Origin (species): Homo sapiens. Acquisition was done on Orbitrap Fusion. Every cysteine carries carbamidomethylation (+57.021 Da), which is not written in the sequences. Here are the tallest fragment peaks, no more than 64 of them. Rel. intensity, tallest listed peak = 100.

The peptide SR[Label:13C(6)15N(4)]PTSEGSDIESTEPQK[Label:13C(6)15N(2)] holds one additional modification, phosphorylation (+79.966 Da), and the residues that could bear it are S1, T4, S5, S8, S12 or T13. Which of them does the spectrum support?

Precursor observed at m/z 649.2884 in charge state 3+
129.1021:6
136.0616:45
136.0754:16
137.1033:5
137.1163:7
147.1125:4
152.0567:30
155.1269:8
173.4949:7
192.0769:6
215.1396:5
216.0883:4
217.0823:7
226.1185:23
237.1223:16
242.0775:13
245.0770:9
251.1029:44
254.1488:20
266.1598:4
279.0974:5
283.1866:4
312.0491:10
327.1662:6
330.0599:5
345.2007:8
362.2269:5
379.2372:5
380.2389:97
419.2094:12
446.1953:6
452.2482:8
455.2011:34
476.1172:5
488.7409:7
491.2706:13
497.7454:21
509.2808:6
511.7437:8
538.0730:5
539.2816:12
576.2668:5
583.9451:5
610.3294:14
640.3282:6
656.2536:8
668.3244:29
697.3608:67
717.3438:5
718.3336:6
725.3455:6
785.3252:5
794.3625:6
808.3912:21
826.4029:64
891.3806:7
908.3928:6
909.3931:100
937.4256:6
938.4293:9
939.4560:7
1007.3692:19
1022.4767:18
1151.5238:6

It is on S8, making the peptide SR[Label:13C(6)15N(4)]PTSEGS[Phospho]DIESTEPQK[Label:13C(6)15N(2)]. Looking at b5 at 539.2816, b6 at 668.3244 and b7 at 725.3455, the match is with S8, not with S5. A fit to b4 at 452.2482, b5 at 539.2816 and b6 at 668.3244 is obtained with S8 and not with T4. ion(s): y6 at 697.3608, y7 at 826.4029 and b9 at 1007.3692 | fits: S8 | does not fit: S12.

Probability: 0.99
Peak identities: [(137.1163, "y1-H2O"), (155.1269, "y1"), (217.0823, "int(SE)"), (226.1185, "int(PQ)"), (237.1223, "b2-NH3"), (254.1488, "b2"), (266.1598, "y2-NH3"), (283.1866, "y2"), (362.2269, "y3-H2O"), (380.2389, "y3"), (452.2482, "b4"), (455.2011, "b9-H3PO4²⁺"), (491.2706, "y4-H2O"), (509.2808, "y4"), (511.7437, "b10-H3PO4²⁺"), (539.2816, "b5"), (576.2668, "b11-H3PO4²⁺"), (610.3294, "y5"), (640.3282, "a6"), (668.3244, "b6"), (697.3608, "y6"), (725.3455, "b7"), (794.3625, "b8-H3PO4"), (808.3912, "y7-H2O"), (826.4029, "y7"), (909.3931, "b9-H3PO4"), (1007.3692, "b9"), (1022.4767, "b10-H3PO4"), (1151.5238, "b11-H3PO4")]